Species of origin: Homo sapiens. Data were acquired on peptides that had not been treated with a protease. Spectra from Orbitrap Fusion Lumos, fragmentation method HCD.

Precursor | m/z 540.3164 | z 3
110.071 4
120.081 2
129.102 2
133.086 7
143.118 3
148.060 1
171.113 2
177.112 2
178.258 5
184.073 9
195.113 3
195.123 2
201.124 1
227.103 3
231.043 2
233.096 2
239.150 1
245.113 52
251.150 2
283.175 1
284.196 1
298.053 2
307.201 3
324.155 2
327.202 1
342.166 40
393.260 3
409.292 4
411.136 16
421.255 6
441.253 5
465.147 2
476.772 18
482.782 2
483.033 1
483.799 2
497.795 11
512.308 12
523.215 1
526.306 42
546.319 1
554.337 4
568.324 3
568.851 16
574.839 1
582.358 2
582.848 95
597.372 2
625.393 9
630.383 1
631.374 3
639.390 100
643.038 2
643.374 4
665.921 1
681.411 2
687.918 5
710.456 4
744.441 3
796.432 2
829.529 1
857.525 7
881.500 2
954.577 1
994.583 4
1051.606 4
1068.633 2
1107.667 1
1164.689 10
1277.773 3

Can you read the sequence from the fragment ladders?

With m/z 540.3164 and charge 3+, the precursor has a neutral mass of 1617.927 Da.

y ladder from the C-terminus, baseline water + proton = 19.018:
y1 148.060: +129.042 = E
y2 245.113: +97.053 = P
y3 342.166: +97.053 = P
Whole peptide (MH+) minus the last y ion: 1276.77 = a gap (residues unknown)

The b ions, taken from the N-terminus, build up from a proton (1.007):
b2 171.113: +170.106 = a mass that would fit A + V, or G + L/I
b3 284.196: +113.083 = L/I
b4 421.255: +137.059 = H
b5 568.324: +147.069 = F
b6 681.411: +113.087 = L/I
b7 796.432: +115.021 = D
b9 1051.606: +255.174 = a mass that would fit R + V
b10 1164.689: +113.083 = L/I
b11 1277.773: +113.084 = L/I
Interval from the last b ion to the full peptide (MH+ less H2O): 323.15 = a mass that would fit H + W

Partial sequence: {170.106}LHFLD{255.174}LLPPE. L = Leu or Ile.

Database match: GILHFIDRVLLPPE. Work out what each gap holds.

170.106 = GI (calculated 170.106)
255.174 = RV (calculated 255.170)
The whole peptide comes to 1617.924 Da, against 1617.927 measured.

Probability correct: 0.99
Fragment annotation:
ion	m/z
y1	148.060
y2	245.113
y3	342.166
b2	171.113
b3	284.196
b4	421.255
b5	568.324
b6	681.411
b7	796.432
b8(2+)	476.772
b9	1051.606
b9(2+)	526.306
b10	1164.689
b10(2+)	582.848
b11	1277.773
b11(2+)	639.390
b12(2+)	687.918
y2-18	227.103
y3-18	324.155
b11-18(2+)	630.383
a2	143.118
a4	393.260
internal PP	195.113
internal LH	251.150
imm H	110.071
imm F	120.081